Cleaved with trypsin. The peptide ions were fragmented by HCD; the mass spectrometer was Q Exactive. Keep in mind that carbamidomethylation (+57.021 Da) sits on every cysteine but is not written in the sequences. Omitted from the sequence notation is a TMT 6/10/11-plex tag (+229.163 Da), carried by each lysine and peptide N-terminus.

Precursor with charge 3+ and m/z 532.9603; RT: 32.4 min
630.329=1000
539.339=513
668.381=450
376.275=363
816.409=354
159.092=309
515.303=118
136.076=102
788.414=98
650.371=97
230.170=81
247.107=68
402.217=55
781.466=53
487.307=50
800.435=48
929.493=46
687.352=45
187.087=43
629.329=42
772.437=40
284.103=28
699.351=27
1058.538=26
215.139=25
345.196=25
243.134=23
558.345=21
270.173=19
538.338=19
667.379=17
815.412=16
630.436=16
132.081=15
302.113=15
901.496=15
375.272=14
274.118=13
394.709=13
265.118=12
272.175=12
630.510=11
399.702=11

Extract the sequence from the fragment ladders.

The 3+ precursor at m/z 532.9603 corresponds to a neutral mass of 1595.859 Da.

The y ladder begins at 19.018 (water plus a proton) and is read from the C-terminus:
y1 376.275: +357.257 = K(+229.16)
y2 539.339: +163.064 = Y
y3 668.381: +129.042 = E
y4 781.466: +113.085 = L/I
Beyond the last y ion, up to the whole peptide (MH+): 815.40 = an unresolved gap

b-ion ladder, read starting at the N-terminus, from a single proton (1.007):
b1 345.196: +344.189 = D with the terminal +229.16
b2 402.217: +57.021 = G
b3 515.303: +113.086 = L/I
b4 630.329: +115.026 = D
b5 816.409: +186.080 = W
b6 929.493: +113.084 = L/I
b7 1058.538: +129.045 = E
From the final b ion to the full peptide (MH+, water subtracted): 520.32 = a mass that would fit K(+229.16) + Y

Answer: the peptide is DGIDWLEYK, with calculated mass 1595.860 Da. The mass differences alone cannot distinguish L from I.

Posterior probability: 99%
Peak assignments: 630.329 [b4] | 539.339 [y2] | 668.381 [y3] | 376.275 [y1] | 816.409 [b5] | 159.092 [W immonium] | 515.303 [b3] | 136.076 [Y immonium] | 788.414 [a5] | 650.371 [y3-18] | 230.170 [tag ion] | 402.217 [b2] | 781.466 [y4] | 487.307 [a3] | 929.493 [b6] | 1058.538 [b7] | 215.139 [internal-LE-28] | 345.196 [b1] | 243.134 [internal-LE] | 270.173 [y2^2] | 302.113 [internal-DW] | 901.496 [a6] | 274.118 [internal-DW-28]